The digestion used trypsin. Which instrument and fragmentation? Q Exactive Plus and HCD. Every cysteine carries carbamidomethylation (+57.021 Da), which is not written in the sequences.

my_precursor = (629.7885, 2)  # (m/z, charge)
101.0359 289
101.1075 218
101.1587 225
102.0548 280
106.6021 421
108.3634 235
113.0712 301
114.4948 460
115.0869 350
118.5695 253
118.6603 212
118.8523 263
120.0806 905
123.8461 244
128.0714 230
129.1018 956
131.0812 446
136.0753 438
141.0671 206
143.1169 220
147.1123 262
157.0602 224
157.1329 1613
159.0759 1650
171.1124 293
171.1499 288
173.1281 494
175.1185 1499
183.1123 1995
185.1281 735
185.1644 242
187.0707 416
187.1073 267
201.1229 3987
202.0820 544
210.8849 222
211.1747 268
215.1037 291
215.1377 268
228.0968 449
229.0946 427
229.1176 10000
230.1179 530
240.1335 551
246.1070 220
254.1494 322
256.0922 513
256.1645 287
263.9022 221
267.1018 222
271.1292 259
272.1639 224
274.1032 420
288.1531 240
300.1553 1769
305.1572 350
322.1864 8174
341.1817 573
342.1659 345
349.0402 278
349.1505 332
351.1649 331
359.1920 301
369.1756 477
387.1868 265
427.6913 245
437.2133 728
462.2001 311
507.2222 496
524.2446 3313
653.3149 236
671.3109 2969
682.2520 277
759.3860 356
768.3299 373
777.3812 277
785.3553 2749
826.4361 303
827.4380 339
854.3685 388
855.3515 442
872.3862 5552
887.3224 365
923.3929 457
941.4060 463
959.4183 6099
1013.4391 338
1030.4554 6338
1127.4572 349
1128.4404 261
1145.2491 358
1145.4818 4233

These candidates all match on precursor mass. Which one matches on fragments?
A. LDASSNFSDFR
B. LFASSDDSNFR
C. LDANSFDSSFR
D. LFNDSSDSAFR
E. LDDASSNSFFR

Result: A, LDASSNFSDFR. Matches among the b and y ions: 13 for A, 3 for B, 7 for C, 3 for D and 5 for E.

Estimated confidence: 99%
Peak labels: immonium F (120.08), int AS-CO (131.08), int AS-H2O (141.07), int AS (159.08), y1 (175.12), int DA (187.07), a2 (201.12), int SN (202.08), int ASS-H2O (228.10), b2 (229.12), int ASS (246.11), int DAS-H2O (256.09), int DAS (274.10), b3 (300.16), y2-NH3 (305.16), y2 (322.19), int SNF (349.15), a4 (359.19), b4-H2O (369.18), b4 (387.19), y7-H2O 2+ (427.69), y3 (437.21), y4-NH3 (507.22), y4 (524.24), y5 (671.31), y6-NH3 (768.33), y6 (785.36), y7-H2O (854.37), y7 (872.39), y8-H2O (941.41), y8 (959.42), y9 (1030.46), y10 (1145.48)